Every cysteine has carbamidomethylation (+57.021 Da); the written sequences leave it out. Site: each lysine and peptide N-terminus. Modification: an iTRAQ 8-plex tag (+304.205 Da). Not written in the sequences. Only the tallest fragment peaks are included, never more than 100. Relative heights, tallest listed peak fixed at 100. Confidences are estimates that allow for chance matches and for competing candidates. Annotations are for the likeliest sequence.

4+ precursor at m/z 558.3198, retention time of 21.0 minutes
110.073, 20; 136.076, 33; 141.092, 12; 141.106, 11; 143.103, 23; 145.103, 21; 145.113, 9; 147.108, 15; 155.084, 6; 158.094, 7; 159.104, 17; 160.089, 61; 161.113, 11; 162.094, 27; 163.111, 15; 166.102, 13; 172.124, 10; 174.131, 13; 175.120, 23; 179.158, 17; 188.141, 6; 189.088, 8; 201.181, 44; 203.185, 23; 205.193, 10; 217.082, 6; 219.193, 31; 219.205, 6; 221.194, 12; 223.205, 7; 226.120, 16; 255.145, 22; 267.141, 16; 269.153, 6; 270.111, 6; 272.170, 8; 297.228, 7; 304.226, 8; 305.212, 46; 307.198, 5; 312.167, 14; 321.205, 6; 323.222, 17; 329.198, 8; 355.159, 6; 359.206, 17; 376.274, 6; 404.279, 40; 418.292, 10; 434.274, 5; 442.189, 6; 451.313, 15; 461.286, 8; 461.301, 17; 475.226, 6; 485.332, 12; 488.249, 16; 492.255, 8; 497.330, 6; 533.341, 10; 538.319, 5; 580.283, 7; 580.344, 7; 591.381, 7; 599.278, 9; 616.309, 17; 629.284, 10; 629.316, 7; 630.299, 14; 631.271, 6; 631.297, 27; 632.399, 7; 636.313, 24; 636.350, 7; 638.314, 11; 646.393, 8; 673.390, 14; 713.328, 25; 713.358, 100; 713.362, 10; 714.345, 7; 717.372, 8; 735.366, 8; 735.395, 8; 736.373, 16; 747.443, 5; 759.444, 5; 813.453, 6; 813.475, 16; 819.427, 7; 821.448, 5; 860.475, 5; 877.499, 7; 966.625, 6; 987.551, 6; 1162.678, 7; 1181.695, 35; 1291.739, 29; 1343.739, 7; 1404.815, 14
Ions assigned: y1-NH3 at 158.094; y1 at 175.120; y2-NH3 at 255.145; int. GPD at 270.111; y2 at 272.170; whole tag at 305.212; int. PQE at 355.159; y3 at 359.206; b1 at 404.279; b2 at 461.301; y4 at 488.249; y5-NH3 at 599.278; y5 at 616.309; b4 at 673.390; y6 at 713.358; b7 at 1291.739; b8 at 1404.815
Peptide matches:
1) VGPDGKELIPQESPR	confident, 99%
Theoretical neutral mass: 2229.2579 Da
Mass error: -3.5 ppm
Matched intensity: 27%
Bonds covered: 11 of 14
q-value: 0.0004
From protein: Splicing factor ESS-2 homolog (Ess2, O70279)
Location: 283-297
Order taken from the database: P3-D4, G5-E7

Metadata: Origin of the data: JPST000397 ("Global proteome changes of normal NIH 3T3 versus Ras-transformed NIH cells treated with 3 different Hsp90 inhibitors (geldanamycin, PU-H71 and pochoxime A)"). Origin (species): Mus musculus. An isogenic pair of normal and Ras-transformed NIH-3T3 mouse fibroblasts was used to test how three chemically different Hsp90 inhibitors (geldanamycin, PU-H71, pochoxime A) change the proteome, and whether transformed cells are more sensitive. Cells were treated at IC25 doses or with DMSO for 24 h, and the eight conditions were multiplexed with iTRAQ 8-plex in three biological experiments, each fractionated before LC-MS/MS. Conditions of this sample: material: cultured fibroblast cells; time: 24 h treatment; medium: DMEM with 10% fetal bovine serum; mixed in run: normal NIH-3T3 and Ras-transformed NIH-3T3 cells treated with vehicle (DMSO), geldanamycin, PU-H71 or pochoxime A. Proteins were cut into peptides with trypsin. Acquisition instrument: TripleTOF 5600.